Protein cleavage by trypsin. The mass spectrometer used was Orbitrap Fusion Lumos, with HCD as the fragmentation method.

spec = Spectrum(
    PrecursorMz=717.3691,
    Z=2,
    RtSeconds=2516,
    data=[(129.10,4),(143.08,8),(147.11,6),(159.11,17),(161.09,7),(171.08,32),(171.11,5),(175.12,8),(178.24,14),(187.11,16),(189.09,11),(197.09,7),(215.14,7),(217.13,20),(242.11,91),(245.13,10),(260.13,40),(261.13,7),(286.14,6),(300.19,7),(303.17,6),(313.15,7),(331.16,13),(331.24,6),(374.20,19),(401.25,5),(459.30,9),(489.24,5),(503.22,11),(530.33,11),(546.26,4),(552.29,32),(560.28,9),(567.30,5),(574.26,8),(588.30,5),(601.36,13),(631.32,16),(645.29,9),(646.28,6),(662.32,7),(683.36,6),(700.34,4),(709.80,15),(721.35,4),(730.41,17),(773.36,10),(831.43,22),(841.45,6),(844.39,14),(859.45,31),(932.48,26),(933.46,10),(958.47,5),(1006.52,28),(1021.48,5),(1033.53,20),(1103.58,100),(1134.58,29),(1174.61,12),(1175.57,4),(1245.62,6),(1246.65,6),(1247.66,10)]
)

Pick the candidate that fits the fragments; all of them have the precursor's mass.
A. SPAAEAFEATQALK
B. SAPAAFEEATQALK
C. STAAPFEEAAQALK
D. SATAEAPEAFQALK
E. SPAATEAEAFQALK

Final answer: C, STAAPFEEAAQALK. Ion types: b and y; matched: 3 for A, 3 for B, 13 for C, 8 for D and 4 for E.

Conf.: 99%
Assignments: [(1103.58, "y10"), (242.11, "b3-18"), (260.13, "b3"), (552.29, "y10(2+)"), (171.08, "b2-18"), (859.45, "y8"), (1006.52, "y9"), (217.13, "internal PF-28"), (730.41, "y7"), (331.16, "b4"), (1174.61, "y11"), (530.33, "y5"), (503.22, "internal PFEE"), (189.09, "b2"), (245.13, "internal PF"), (645.29, "internal PFEEAA"), (459.30, "y4"), (574.26, "internal PFEEA"), (143.08, "internal AA"), (313.15, "b4-18"), (161.09, "a2"), (331.24, "y3"), (147.11, "y1"), (841.45, "y8-18"), (129.10, "y1-18")]
Probable co-eluting peptide: SVITTTISAADAAGR, charge 2, m/z 717.38; its peaks: y1 175.12, b2 187.11, b3 300.19, y6 560.28, y7 631.32, y9 831.43, y10 932.48, y11 1033.53, y12 1134.58, y13 1247.66